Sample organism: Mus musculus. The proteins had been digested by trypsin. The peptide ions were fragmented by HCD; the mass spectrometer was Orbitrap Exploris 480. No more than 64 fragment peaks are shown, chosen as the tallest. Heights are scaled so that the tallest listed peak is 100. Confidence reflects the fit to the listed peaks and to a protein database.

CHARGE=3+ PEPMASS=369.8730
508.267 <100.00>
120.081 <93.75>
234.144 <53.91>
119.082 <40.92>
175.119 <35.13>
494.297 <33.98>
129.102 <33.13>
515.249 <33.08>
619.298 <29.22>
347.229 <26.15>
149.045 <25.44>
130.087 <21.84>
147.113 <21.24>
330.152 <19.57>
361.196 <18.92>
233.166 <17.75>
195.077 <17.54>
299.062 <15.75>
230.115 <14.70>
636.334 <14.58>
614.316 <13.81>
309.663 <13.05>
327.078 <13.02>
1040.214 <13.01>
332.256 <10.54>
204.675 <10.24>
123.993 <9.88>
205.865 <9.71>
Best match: KDVDGVFLSK
Reliability: very high
PTMs: none | Mass error: -0.0 ppm | Bond coverage: 5 of 9 | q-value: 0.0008 | Measured neutral mass: 1106.597 Da
Annotation: {"imm F": 120.081, "y1-H2O": 129.102, "y1-NH3": 130.087, "y1": 147.113, "y2": 234.144, "y3": 347.229, "y4": 494.297, "b5": 515.249, "b6": 614.316}